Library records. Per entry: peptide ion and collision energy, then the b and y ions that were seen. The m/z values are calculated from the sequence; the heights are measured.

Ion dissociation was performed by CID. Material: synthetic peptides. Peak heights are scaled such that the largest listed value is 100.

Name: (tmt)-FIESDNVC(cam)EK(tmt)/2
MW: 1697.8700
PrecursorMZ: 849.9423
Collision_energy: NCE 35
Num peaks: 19
376.276 100 y1
377.239 11 b1
505.318 72 y2
540.763 1 y7 2+
605.285 11 y8 2+
619.365 2 b3
661.827 8 y9 2+
706.397 20 b4
764.417 4 y4
821.424 7 b5
878.460 1 y5
935.467 1 b6
993.487 3 y6
1034.536 1 b7
1080.519 1 y7
1194.566 38 b8
1209.562 1 y8
1322.646 14 y9
1323.609 80 b9

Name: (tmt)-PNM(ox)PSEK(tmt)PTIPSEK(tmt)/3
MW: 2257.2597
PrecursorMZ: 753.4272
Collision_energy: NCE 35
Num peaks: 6
629.847 33 b7 2+
679.426 44 y8 2+
689.403 100 y4
785.439 33 b10 2+
835.990 22 y11 2+
1000.588 22 y7

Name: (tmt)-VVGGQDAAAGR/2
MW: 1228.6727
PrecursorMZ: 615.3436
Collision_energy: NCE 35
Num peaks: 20
175.119 1 y1
232.140 1 y2
303.178 2 y3
329.239 35 b1
374.215 3 y4
428.307 32 b2
445.252 100 y5
485.328 7 b3
542.350 7 b4
560.279 4 y6
670.409 7 b5
688.337 5 y7
745.359 7 y8
785.435 96 b6
802.380 35 y9
856.473 9 b7
901.449 52 y10
927.510 13 b8
998.547 9 b9
1055.568 9 b10

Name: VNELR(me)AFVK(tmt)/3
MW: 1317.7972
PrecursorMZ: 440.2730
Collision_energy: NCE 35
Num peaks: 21
188.642 11 y1 2+
214.119 11 b2
238.176 8 y2 2+
311.710 3 y3 2+
313.685 4 b5 2+
343.161 36 b3
347.228 4 y4 2+
349.203 1 b6 2+
376.276 51 y1
422.737 43 b7 2+
432.287 19 y5 2+
456.245 2 b4
472.272 16 b8 2+
475.344 35 y2
488.829 23 y6 2+
553.350 100 y7 2+
610.372 39 y8 2+
622.413 6 y3
693.450 2 y4
697.399 1 b6
844.468 9 b7

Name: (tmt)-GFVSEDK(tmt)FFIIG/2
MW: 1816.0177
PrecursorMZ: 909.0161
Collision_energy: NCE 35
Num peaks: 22
287.192 2 b1
434.260 7 b2
533.328 7 b3
534.818 1 y7 2+
611.348 12 b7 2+
620.361 4 b4
684.882 25 b8 2+
749.403 9 b5
758.416 100 b9 2+
765.924 7 y11 2+
814.958 99 b10 2+
864.430 42 b6
871.500 73 b11 2+
953.602 24 y6
1068.629 5 y7
1197.672 2 y8
1221.688 2 b7
1284.704 7 y9
1368.756 1 b8
1383.772 2 y10
1515.825 1 b9
1530.841 1 y11

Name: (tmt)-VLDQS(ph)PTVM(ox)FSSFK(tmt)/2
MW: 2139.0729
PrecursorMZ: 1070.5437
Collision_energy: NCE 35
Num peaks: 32
329.239 6 b1
376.276 36 y1
442.323 15 b2
523.344 7 y2
545.794 5 y7 2+
557.350 84 b3
596.318 3 y8 2+
610.376 14 y3
644.844 5 y9 2+
685.408 26 b4
697.408 16 y4
728.343 3 y10 2+
792.373 14 y11 2+
844.477 28 y5
852.407 17 b5
906.428 15 y13 2+
949.459 20 b6
991.512 85 y6
1050.507 31 b7
1090.580 9 y7
1149.575 16 b8
1191.628 5 y8
1288.681 100 y9
1296.611 18 b9
1443.679 3 b10
1455.679 8 y10
1530.711 3 b11
1583.738 1 y11
1617.743 2 b12
1698.765 7 y12
1764.812 8 b13
1811.849 1 y13

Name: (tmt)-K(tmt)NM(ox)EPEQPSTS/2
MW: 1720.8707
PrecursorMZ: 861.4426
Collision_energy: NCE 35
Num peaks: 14
391.182 11 y4
519.241 4 y5
587.428 5 b1
602.326 23 b6 2+
666.355 100 b7 2+
701.471 4 b2
714.881 7 b8 2+
745.336 25 y7
758.398 23 b9 2+
808.921 26 b10 2+
848.506 2 b3
977.549 30 b4
1203.644 12 b6
1331.703 30 b7

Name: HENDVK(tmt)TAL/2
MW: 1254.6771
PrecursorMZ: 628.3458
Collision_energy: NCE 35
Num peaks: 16
248.593 10 b4 2+
267.109 20 b2
381.152 3 b3
438.274 1 y6 2+
476.756 30 b6 2+
495.295 1 y7 2+
496.179 19 b4
527.280 18 b7 2+
559.816 6 y8 2+
562.799 100 b8 2+
595.247 12 b5
661.445 19 y4
760.513 19 y5
875.540 11 y6
989.583 40 y7
1118.625 12 y8

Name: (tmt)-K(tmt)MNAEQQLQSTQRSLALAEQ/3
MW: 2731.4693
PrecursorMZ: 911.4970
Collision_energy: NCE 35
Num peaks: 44
347.156 2 y3
416.759 4 b3 2+
444.251 2 y8 2+
452.278 1 b4 2+
460.240 5 y4
508.280 4 y9 2+
516.799 6 b5 2+
531.277 4 y5
558.804 2 y10 2+
580.829 6 b6 2+
587.428 7 b1
602.320 2 y11 2+
644.858 25 b7 2+
666.349 7 y12 2+
701.400 25 b8 2+
718.469 2 b2
722.891 4 y13 2+
731.393 11 y7
765.429 36 b9 2+
786.921 8 y14 2+
808.945 8 b10 2+
832.512 6 b3
850.950 12 y15 2+
859.469 8 b11 2+
887.495 6 y8
903.549 4 b4
923.498 2 b12 2+
1001.549 19 b13 2+
1008.011 4 y18 2+
1015.553 2 y9
1032.591 6 b5
1045.065 7 b14 2+
1073.531 4 y19 2+
1101.607 46 b15 2+
1116.601 4 y10
1137.125 81 b16 2+
1160.650 2 b6
1193.667 100 b17 2+
1203.633 10 y11
1229.186 79 b18 2+
1288.708 10 b7
1293.707 43 b19 2+
1331.691 6 y12
1444.775 2 y13

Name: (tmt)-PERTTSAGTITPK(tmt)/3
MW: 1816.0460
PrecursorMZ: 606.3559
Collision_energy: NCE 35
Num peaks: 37
237.168 11 y2 2+
287.692 5 y3 2+
306.687 2 b3 2+
327.223 1 b1
344.234 2 y4 2+
376.276 29 y1
394.758 2 y5 2+
407.735 2 b5 2+
451.251 6 b6 2+
456.266 6 b2
458.787 3 y7 2+
473.328 100 y2
486.769 6 b7 2+
502.303 3 y8 2+
515.280 9 b8 2+
552.827 6 y9 2+
565.804 44 b9 2+
574.376 49 y3
612.367 1 b3
622.346 40 b10 2+
672.870 79 b11 2+
681.401 44 y11 2+
687.460 9 y4
713.414 3 b4
721.396 5 b12 2+
745.922 2 y12 2+
788.508 4 y5
814.462 5 b5
845.529 9 y6
901.494 2 b6
916.567 2 y7
972.531 2 b7
1003.599 1 y8
1029.553 3 b8
1130.600 5 b9
1243.684 4 b10
1344.732 4 b11